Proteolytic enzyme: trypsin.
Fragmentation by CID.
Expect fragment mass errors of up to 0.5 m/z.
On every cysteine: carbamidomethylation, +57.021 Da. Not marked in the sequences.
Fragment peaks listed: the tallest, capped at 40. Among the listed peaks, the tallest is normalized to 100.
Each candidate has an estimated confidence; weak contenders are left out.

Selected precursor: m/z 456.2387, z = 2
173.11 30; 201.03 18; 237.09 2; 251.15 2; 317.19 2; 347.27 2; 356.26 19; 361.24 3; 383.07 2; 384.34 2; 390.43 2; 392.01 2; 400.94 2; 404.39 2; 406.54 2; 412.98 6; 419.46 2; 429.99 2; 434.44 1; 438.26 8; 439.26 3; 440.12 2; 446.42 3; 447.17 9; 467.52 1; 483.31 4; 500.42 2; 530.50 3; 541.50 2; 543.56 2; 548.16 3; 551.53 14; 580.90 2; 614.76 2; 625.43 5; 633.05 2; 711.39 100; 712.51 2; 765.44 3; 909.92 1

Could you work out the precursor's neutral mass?
The calculation (m/z − 1.00728) × 2 returns 910.463 Da.

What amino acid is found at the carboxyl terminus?
Lysine, written K.

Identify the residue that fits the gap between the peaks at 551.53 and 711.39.
The gap equals 159.86 and corresponds to cysteine (C) with carbamidomethylation, which has a residue mass of 160.03.

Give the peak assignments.
404.39 y4+
551.53 y5+
711.39 y6+
356.26 y6++
412.98 y7++
201.03 b2+
361.24 b3+
765.44 b7+
347.27 y6-H2O++
173.11 a2+
447.17 precursor-H2O++
712.51 y6+ iso1

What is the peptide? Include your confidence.
1) SICFSAVK (confidence 99%)

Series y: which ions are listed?
y4, y5, y6 and y7.

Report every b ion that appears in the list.
b2, b3 and b7.

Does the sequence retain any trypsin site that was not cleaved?
None present.

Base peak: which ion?
The signal at m/z 711.39 corresponds to y6+, namely the last 6 residues (CFSAVK), charge 1+.